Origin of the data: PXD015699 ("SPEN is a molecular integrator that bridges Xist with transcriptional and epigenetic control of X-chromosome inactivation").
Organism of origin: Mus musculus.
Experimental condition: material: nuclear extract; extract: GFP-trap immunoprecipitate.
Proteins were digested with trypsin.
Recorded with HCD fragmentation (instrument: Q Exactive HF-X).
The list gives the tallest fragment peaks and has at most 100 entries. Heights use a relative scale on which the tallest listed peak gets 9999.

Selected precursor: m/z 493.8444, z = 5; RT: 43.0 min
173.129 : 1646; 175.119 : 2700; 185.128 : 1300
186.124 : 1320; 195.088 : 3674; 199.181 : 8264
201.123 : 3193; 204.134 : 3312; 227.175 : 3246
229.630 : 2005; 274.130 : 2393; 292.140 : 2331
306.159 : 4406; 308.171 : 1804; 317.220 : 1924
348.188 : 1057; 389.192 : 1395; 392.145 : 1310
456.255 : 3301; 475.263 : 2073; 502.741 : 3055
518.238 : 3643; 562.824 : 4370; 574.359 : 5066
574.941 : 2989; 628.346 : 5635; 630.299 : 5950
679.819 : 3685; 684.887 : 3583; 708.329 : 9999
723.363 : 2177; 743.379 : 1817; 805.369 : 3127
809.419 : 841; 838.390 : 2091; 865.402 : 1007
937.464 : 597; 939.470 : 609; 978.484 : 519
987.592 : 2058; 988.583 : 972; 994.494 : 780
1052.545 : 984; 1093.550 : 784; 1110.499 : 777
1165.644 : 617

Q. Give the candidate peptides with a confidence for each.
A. GPHPPSGLLGHGPQEMRGPQEMR
Estimated probability: 0.99

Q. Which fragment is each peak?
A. y12++ = 708.329 | b7 = 630.299 | y2 = 306.159 | y11++ = 679.819 | y13+++ = 518.238 | y14++ = 805.369 | y8++ = 502.741 | y15+++ = 574.941 | y1 = 175.119 | b3-H2O = 274.130 | b3 = 292.140 | b8 = 743.379 | internal LGH = 308.171 | b4 = 389.192
Looks chimeric with: FDEVFSNK [z=2] - y3 = 348.188 | b3 = 392.145 | y6 = 723.363 | y7 = 838.390